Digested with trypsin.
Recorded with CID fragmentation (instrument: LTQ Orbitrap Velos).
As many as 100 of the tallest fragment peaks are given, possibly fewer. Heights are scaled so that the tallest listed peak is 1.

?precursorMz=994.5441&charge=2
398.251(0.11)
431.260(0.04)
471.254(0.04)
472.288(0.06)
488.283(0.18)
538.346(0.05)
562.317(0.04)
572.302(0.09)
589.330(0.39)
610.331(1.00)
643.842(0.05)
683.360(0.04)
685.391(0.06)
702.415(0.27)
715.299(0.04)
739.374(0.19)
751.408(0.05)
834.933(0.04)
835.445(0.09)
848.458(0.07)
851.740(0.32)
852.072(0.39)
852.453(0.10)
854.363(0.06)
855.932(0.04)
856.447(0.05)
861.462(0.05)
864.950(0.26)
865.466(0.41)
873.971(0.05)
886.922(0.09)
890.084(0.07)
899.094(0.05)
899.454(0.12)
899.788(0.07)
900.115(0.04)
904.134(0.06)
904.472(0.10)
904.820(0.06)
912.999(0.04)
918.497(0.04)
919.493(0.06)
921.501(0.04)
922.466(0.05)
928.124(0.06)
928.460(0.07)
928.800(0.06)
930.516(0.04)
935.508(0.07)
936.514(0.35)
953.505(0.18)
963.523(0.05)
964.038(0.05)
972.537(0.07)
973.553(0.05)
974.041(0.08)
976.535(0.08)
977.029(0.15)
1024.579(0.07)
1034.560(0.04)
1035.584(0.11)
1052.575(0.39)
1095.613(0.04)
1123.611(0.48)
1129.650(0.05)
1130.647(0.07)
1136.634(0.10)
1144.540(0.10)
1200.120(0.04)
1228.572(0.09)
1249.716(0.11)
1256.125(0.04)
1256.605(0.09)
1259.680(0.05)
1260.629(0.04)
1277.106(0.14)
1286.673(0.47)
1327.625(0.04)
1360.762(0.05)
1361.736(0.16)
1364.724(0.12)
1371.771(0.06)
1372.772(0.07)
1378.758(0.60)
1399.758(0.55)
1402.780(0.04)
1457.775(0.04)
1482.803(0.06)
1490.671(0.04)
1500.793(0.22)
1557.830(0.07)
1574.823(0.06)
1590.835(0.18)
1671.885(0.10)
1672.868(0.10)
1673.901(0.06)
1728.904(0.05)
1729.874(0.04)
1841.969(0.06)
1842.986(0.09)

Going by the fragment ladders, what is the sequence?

Precursor m/z = 994.5441, charge = 2+, neutral mass = 1987.074 Da.

In the y series, reading runs from the C-terminus and begins at water plus a proton (19.018):
y(n) 431.260: +412.242 = unidentified residues
y(n) 488.283: +57.023 = G
y(n) 589.330: +101.047 = T
y(n) 702.415: +113.085 = L/I
y(n) 936.514: +234.099 = tentatively A + Y, or F + S, or H + P, order unknown
y(n) 1035.584: +99.070 = V
y(n) 1136.634: +101.050 = T
y(n) 1249.716: +113.082 = L/I
y(n) 1378.758: +129.042 = E
y(n) 1590.835: +212.077 = tentatively D + P, order unknown
Delta mass, final y ion to intact peptide (MH+): 397.25 = unidentified residues

With a proton (1.007) as the starting point, the b ladder from the N-terminus reads:
b(n) 398.251: +397.244 = unidentified residues
b(n) 610.331: +212.080 = tentatively D + P, order unknown
b(n) 739.374: +129.043 = E
b(n) 852.453: +113.079 = L/I
b(n) 953.505: +101.052 = T
b(n) 1052.575: +99.070 = V
b(n) 1123.611: +71.036 = A
b(n) 1286.673: +163.062 = Y
b(n) 1399.758: +113.085 = L/I
b(n) 1500.793: +101.035 = T
b(n) 1557.830: +57.037 = G
b(n) 1671.885: +114.055 = N
b(n) 1728.904: +57.019 = G
b(n) 1841.969: +113.065 = L/I
The gap from the last b ion to the whole peptide (MH+, less water) is 128.10, which corresponds to K

Sequence with mass gaps: <gap 397.244><gap 212.080>ELTVAYLTGNGLK. Leu and Ile weigh the same, so both are written L.

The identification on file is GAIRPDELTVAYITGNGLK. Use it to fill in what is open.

GAIR weighs 397.244, for the gap of 397.244.
PD weighs 212.080, for the gap of 212.080.
Peptide mass: 1987.074 Da (calculated).

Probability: 0.99
Interpreted peaks: 431.260: y4, 488.283: y5, 589.330: y6, 702.415: y7, 936.514: y9, 1035.584: y10, 1136.634: y11, 1249.716: y12, 1378.758: y13, 1590.835: y15, 873.971: y16²⁺, 930.516: y17²⁺, 398.251: b4, 610.331: b6, 739.374: b7, 852.453: b8, 953.505: b9, 1052.575: b10, 1123.611: b11, 1286.673: b12, 643.842: b12²⁺, 1399.758: b13, 1500.793: b14, 1557.830: b15, 1671.885: b16, 1728.904: b17, 864.950: b17²⁺, 1841.969: b18, 471.254: y5-NH3, 572.302: y6-NH3, 685.391: y7-NH3, 848.458: y8-NH3, 918.497: y9-H2O, 919.493: y9-NH3, 1361.736: y13-NH3, 1842.986: y17-NH3, 1034.560: b10-H2O, 1482.803: b14-H2O, 1024.579: a10, 1095.613: a11, 1371.771: a13, 1372.772: a13 iso1